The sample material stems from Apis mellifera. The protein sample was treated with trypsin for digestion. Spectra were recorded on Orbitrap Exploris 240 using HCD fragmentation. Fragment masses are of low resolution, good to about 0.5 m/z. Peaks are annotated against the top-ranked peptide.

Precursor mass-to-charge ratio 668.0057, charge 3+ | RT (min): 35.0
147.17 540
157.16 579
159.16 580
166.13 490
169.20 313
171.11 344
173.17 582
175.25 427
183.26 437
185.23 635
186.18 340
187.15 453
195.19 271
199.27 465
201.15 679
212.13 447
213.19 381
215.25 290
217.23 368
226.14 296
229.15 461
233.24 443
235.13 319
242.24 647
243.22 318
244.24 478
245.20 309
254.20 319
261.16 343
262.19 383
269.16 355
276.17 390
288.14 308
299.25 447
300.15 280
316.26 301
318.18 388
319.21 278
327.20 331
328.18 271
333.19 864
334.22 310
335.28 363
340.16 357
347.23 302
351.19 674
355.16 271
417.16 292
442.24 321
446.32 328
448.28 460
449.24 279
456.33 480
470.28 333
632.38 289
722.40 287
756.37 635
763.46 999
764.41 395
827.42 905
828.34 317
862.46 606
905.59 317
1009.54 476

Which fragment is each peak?
763.46 -> y7; 827.42 -> b8; 756.37 -> b7; 862.46 -> y8; 147.17 -> y1; 448.28 -> y4; 175.25 -> a2; 764.41 -> y7 isotope; 276.17 -> y2; 340.16 -> b3; 828.34 -> b8 isotope; 347.23 -> y3

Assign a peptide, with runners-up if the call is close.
{"TTHTDEAALSLVSLDTAEK": 0.99}

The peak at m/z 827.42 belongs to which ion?
m/z 827.42 is due to b8, that is, the first 8 residues (TTHTDEAA), charge 1+.

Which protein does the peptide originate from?
Basement membrane-specific heparan sulfate proteoglycan core protein isoform X32 (LOC409722, A0A7M7MMJ1), residues 1731 to 1749.

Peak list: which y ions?
y1, y2, y3, y4, y7 and y8.